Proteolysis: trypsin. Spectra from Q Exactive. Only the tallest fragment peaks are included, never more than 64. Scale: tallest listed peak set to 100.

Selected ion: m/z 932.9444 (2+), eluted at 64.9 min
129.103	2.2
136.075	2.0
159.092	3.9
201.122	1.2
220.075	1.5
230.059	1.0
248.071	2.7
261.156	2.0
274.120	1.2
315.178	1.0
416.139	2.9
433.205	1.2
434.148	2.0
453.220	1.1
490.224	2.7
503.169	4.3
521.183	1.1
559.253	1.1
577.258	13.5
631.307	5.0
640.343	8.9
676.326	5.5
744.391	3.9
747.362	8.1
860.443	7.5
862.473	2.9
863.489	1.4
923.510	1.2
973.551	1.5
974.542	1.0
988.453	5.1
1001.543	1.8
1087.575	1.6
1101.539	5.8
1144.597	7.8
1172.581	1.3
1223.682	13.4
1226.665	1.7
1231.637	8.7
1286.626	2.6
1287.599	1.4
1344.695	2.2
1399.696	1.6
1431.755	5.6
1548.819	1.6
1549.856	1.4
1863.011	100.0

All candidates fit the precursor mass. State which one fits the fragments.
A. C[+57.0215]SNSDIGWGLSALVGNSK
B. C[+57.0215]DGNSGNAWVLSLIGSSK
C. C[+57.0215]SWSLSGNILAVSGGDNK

Answer C: C[+57.0215]SWSLSGNILAVSGGDNK. Ion types: b and y; matched: 1 for A, 0 for B and 15 for C.

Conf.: firm
Peak annotations: 261.156 [y2], 433.205 [y4], 490.224 [y5], 577.258 [y6], 676.326 [y7], 747.362 [y8], 860.443 [y9], 1087.575 [y11], 1144.597 [y12], 1231.637 [y13], 1344.695 [y14], 1431.755 [y15], 248.071 [b2], 434.148 [b3], 521.183 [b4], 129.103 [y1-H2O], 559.253 [y6-H2O], 230.059 [b2-H2O], 416.139 [b3-H2O], 503.169 [b4-H2O], 220.075 [a2], 159.092 [imm(W)]
Looks chimeric with: SRAPIDFTIPAGIVYSR (2+, m/z 932.01): 315.178 [b3], 640.343 [b6], 862.473 [y8], 1001.543 [b9], 1223.682 [y11]